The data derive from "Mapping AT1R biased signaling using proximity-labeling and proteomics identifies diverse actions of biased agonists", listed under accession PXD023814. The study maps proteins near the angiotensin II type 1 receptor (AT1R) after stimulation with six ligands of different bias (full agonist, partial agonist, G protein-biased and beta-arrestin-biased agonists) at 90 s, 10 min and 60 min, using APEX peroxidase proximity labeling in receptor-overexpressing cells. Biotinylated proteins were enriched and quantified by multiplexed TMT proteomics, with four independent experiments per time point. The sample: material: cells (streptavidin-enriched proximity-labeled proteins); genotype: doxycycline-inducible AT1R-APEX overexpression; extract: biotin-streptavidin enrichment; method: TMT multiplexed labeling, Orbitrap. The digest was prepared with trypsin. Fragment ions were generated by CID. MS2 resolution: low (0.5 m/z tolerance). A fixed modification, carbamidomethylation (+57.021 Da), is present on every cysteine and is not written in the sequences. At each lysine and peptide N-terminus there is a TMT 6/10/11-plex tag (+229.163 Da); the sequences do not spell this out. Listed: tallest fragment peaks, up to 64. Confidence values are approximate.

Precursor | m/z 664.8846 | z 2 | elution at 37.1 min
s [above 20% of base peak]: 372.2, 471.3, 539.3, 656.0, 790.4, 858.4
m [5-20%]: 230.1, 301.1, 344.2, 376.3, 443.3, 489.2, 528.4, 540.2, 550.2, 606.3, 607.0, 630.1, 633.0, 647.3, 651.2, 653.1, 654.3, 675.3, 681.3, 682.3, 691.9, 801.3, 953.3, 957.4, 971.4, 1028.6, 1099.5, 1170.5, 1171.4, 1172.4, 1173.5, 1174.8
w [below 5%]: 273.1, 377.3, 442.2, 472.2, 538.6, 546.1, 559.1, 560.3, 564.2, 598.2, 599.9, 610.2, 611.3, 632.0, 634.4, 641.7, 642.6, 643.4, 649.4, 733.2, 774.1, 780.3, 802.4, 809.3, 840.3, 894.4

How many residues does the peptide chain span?
Length: 8 residues.

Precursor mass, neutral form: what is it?
(m/z − 1.00728) × 2 = 1327.755 Da.

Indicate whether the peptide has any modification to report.
No, there is none to report.

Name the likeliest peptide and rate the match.
AAVGFDYK
ID confidence: 99%

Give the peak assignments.
* 539.3 = y2+
* 790.4 = b6+
* 656.0 = parent-H2O++
* 858.4 = y5+
* 471.3 = b3+
* 372.2 = b2+
* 1028.6 = y7+
* 376.3 = y1+
* 540.2 = y2+ M+1
* 528.4 = b4+
* 957.4 = y6+
* 301.1 = b1+
* 654.3 = y3+
* 801.3 = y4+
* 443.3 = a3+
* 344.2 = a2+
* 675.3 = b5+
* 273.1 = a1+
* 472.2 = b3+ M+1
* 802.4 = y4+ M+1
* 377.3 = y1+ M+1

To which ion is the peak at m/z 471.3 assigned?
The ion b3+ accounts for m/z 471.3: the first 3 residues (AAV), charge 1+.

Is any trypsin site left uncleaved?
None were missed.

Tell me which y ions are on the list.
y1, y2, y3, y4, y5, y6 and y7.